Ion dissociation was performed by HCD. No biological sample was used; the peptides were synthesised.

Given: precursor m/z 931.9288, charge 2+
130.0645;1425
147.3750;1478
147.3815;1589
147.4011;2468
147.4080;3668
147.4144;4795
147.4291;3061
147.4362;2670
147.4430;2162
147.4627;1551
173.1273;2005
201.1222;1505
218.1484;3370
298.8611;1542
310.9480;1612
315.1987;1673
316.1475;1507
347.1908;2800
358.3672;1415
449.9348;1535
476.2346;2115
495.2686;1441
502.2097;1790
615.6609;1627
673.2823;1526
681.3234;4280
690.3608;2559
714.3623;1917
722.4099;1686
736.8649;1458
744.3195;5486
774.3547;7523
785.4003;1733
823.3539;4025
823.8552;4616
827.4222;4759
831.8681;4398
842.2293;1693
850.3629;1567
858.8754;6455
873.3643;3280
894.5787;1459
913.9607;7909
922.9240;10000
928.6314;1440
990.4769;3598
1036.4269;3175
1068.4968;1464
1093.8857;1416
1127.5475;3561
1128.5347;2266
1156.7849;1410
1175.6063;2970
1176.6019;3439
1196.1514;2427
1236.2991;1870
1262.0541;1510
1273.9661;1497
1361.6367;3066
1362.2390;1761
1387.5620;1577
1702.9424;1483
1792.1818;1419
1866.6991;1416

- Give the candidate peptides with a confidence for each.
  SLDADSFHYHTLEEAK
Confidence: very high

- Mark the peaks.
  173.1273 is a2, 201.1222 is b2, 218.1484 is y2, 316.1475 is b3, 347.1908 is y3, 476.2346 is y4, 502.2097 is b5, 681.3234 is y11 2+, 690.3608 is y6, 774.3547 is y13 2+, 823.3539 is b14 2+, 823.8552 is b14 2+ 13C, 827.4222 is y7, 831.8681 is y14 2+, 858.8754 is b15 2+, 873.3643 is b8, 922.9240 is precursor-H2O 2+, 990.4769 is y8, 1036.4269 is b9, 1127.5475 is y9, 1361.6367 is y11